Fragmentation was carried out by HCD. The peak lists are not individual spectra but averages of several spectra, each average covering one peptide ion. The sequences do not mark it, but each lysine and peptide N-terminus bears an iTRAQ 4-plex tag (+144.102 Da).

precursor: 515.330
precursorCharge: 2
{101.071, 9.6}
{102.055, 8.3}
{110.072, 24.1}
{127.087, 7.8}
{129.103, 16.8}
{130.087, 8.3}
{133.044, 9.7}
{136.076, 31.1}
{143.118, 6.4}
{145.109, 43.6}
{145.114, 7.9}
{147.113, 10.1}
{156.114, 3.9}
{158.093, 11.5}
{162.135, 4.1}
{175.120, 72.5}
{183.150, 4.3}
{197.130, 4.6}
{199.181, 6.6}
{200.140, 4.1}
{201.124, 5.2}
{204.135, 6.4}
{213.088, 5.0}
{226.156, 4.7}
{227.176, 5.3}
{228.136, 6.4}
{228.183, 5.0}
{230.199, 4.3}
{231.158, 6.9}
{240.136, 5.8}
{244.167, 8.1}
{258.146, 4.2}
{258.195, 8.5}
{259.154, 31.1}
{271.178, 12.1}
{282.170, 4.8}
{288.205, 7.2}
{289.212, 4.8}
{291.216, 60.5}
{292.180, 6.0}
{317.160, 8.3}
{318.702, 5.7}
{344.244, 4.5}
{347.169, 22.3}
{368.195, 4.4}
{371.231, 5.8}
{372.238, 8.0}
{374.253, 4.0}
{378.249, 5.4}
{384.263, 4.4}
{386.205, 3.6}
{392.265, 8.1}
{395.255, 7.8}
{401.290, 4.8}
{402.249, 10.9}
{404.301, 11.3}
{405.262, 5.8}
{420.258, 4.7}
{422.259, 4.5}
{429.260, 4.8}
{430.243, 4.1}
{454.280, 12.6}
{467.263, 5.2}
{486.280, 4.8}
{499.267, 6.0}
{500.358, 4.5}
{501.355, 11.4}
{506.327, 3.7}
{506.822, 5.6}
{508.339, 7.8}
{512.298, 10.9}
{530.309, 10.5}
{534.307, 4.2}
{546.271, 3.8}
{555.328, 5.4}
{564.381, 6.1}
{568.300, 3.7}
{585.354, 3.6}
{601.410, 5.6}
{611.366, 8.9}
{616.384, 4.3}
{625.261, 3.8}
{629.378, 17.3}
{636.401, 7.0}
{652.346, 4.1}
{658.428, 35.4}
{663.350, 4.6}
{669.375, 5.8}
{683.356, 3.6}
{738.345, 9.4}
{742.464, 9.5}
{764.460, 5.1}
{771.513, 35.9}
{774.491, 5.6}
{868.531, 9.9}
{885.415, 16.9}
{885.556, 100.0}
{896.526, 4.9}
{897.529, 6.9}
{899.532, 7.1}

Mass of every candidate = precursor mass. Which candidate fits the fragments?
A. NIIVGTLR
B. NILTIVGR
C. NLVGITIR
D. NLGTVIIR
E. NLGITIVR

D; NLGTVIIR. Counting the matched b and y ions gives 7 for A, 5 for B, 7 for C, 13 for D and 7 for E.

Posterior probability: 99%
Fragment annotation:
175.120,y1
145.109,intact tag
771.513,y7
658.428,y6
259.154,b1
629.378,b5
271.178,y2-NH3
158.093,y1-NH3
512.298,b4-H2O
530.309,b4
742.464,b6
611.366,b5-H2O
372.238,b2
288.205,y2
231.158,a1
240.136,internal GTV-H2O
371.231,internal LGTV
506.822,precursor-NH3++
601.410,y5
401.290,y3
429.260,b3
344.244,a2
500.358,y4
384.263,y3-NH3
258.146,internal GTV
506.327,precursor-H2O++